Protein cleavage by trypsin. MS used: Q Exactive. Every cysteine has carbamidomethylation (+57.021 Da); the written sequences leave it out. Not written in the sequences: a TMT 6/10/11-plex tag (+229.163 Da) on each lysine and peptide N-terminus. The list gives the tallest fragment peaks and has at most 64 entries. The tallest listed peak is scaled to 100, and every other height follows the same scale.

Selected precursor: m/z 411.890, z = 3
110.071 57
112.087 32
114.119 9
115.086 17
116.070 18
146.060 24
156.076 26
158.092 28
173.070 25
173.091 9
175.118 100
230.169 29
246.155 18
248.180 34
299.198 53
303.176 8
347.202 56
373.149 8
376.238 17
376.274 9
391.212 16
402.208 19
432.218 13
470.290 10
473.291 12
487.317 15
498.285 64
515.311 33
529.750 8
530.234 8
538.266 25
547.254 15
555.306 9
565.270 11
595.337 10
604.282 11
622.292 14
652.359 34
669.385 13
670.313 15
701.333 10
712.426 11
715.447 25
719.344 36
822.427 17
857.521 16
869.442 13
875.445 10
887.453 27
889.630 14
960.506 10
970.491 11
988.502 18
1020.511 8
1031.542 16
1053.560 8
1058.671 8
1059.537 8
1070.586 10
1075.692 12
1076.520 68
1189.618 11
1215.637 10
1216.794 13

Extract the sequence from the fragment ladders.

With a charge of 3+, the precursor at m/z 411.890 amounts to 1232.648 Da as a neutral molecule.

y ions: C-terminus first, starting mass water plus a proton (19.018):
y1 175.118: +156.100 = R
y2 246.155: +71.037 = A
y3 347.202: +101.047 = T
y? 565.270: +218.068 = tentatively A + M(+15.99), or M + S, order unknown
y? 622.292: +57.022 = G
y? 719.344: +97.052 = P
y? 875.445: +156.101 = R
Between the last y ion and the whole peptide (MH+): 358.21 = E with the terminal +229.16

Series: b; read from: N-terminus; start: a proton (1.007):
b2 515.311: +514.304 = tentatively E + R, or V + W, after taking off the terminal +229.16, order unknown
b4 669.385: +154.074 = tentatively G + P, order unknown
b? 887.453: +218.068 = tentatively A + M(+15.99), or M + S, order unknown
b? 988.502: +101.049 = T
b? 1059.537: +71.035 = A
Last b ion to whole peptide (MH+, less water): 156.11 = R

Together the steps give ERPG<218.068>TAR, with each open stretch written as its mass.

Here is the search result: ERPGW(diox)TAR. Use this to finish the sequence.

- W(diox): calculated 218.069, observed 218.068
Peptide mass: 1232.646 Da (calculated).

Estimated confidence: 90%
Peak assignments: y1 = 175.118, b2-NH3 = 498.285, y3 = 347.202, y6 = 719.344, b4-NH3 = 652.359, b2 = 515.311, Imm-R-NH3 = 112.087, cleaved tag = 230.169, y1-NH3 = 158.092, b5 = 887.453, y2 = 246.155, b6 = 988.502, a7 = 1031.542, a2 = 487.317, y5 = 622.292, b4 = 669.385, b5-H2O = 869.442, y5-H2O = 604.282, y4 = 565.270, b6-H2O = 970.491, a6 = 960.506, y7 = 875.445, b3-NH3 = 595.337, y6-H2O = 701.333, internal TA = 173.091, b7 = 1059.537, internal PGW(diox) = 373.149